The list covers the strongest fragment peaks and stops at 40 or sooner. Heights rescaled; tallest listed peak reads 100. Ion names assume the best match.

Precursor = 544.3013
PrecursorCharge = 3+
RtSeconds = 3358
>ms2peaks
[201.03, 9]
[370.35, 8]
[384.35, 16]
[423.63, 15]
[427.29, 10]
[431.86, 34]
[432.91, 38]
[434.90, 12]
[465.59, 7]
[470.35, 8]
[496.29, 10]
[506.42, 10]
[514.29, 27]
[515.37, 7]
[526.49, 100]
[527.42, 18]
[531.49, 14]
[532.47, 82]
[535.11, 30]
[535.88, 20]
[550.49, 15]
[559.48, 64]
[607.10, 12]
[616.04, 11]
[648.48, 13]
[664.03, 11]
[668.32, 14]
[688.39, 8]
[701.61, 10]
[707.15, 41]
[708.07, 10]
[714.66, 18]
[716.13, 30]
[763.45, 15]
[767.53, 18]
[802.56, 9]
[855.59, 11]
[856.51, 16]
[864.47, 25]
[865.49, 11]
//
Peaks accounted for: 648.48: y6, 763.45: y7 +D, 864.47: y8 +T, 432.91: y8^2, 559.48: y11^2 +PGV, 616.04: y12^2 +L, 716.13: y14^2 +SL, 201.03: b2 +VT, 514.29: b5 +SLL, 668.32: b7 +PG, 767.53: b8 +V, 384.35: b8^2, 434.90: b9^2 +T, 714.66: b14^2, 550.49: y11-H2O^2, 707.15: y14-H2O^2, 496.29: b5-H2O, 515.37: b5 13C, 865.49: y8 13C
Top hit: VTSLLPGVTDTELTGK
Match confidence: low
Alternative assignments: VTSILPGVTDTELTGK - very low

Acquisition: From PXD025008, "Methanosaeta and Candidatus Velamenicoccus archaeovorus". Experimental condition: run type: fraction series; organism: Methanosaeta and Candidatus Velamenicoccus archaeovorus (enrichment culture); material: cells; medium: methanogenic medium with limonene as carbon source; fraction: gel slice 10. The proteins had been digested by trypsin. For these measurements the instrument was LTQ Orbitrap Velos and fragmentation was done by CID. Fragments were measured at unit resolution, so match them within 0.5 m/z.